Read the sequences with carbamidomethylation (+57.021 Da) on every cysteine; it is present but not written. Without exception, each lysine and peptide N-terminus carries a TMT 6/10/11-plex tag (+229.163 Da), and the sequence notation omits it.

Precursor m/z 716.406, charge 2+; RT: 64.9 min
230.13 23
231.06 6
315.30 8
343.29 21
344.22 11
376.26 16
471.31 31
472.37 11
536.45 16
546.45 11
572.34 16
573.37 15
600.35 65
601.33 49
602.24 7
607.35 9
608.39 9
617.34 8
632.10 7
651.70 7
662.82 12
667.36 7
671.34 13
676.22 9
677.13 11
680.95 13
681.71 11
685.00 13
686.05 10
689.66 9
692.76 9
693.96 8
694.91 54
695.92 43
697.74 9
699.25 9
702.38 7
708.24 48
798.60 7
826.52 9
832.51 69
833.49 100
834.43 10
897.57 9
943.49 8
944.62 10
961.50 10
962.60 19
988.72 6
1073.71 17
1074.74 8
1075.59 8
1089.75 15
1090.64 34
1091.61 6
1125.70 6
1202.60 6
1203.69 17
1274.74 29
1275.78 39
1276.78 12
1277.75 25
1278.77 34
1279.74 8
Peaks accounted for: {"376.26": "y1", "607.35": "y3", "832.51": "y5", "961.50": "y6", "343.29": "b1", "471.31": "b2", "600.35": "b3", "943.49": "y6-H2O", "315.30": "a1", "572.34": "a3", "536.45": "y2 or y7-H2O²⁺", "708.24": "prec-NH3²⁺", "472.37": "b2 13C"}
Likeliest peptide: LQEPQACK
Conf.: very high, 99%
Chemical formula: C56[13C]8H108N14[15N]2O18S
Monoisotopic mass: 1430.7957 Da
Protein: Chymase (Cma1, P21844)
Location: 169-176
Stretches of unproven order: P4-Q5, A6-C7

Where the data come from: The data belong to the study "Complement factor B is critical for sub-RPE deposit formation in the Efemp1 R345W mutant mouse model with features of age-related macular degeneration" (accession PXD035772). The sample derives from Mus musculus. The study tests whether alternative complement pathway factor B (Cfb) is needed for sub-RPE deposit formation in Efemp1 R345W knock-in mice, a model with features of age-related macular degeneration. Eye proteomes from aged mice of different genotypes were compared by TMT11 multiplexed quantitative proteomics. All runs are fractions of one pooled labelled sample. The protease used was trypsin. MS2 spectra: CID, acquired on Orbitrap Fusion Lumos. Fragment m/z values are accurate only to about 0.5.